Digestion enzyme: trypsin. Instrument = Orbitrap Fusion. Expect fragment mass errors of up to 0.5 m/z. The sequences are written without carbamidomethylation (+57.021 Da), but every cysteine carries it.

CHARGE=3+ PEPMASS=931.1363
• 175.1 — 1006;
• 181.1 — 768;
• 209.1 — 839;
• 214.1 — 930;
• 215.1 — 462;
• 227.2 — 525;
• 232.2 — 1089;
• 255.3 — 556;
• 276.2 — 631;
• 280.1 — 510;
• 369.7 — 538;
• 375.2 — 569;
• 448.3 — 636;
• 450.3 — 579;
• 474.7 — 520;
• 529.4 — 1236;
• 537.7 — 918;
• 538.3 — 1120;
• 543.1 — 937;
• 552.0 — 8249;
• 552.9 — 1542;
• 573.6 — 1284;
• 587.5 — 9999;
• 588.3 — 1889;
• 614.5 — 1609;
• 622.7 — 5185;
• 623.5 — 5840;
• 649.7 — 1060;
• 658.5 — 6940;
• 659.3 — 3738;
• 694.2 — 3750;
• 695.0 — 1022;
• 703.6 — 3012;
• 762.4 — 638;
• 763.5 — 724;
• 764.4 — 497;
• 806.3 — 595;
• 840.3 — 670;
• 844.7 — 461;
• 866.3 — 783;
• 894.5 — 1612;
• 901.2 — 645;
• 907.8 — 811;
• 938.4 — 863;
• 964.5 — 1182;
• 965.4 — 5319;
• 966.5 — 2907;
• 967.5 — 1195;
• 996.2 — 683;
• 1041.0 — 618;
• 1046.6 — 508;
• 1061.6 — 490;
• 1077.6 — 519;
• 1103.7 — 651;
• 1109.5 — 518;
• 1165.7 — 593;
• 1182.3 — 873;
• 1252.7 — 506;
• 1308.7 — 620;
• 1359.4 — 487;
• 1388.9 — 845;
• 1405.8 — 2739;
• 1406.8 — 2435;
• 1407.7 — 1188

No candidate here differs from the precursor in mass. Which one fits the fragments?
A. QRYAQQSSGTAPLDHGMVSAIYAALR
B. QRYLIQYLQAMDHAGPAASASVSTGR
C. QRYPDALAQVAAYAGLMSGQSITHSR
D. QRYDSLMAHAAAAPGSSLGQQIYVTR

D, i.e. QRYDSLMAHAAAAPGSSLGQQIYVTR. Matched b and y ion counts: 8 for A, 9 for B, 7 for C and 19 for D.

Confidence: 0.99
Peak annotations: [(175.1, "y1"), (276.2, "y2"), (375.2, "y3"), (448.3, "b3"), (538.3, "y4"), (552.0, "b9++"), (587.5, "b10++"), (622.7, "b11++"), (658.5, "b12++"), (694.2, "b13++"), (703.6, "y13++"), (763.5, "b6"), (894.5, "b7"), (964.5, "y8"), (965.4, "b8"), (966.5, "b8 iso1"), (1077.6, "y9"), (1308.7, "y12"), (1405.8, "y13"), (1406.8, "y13 iso1")]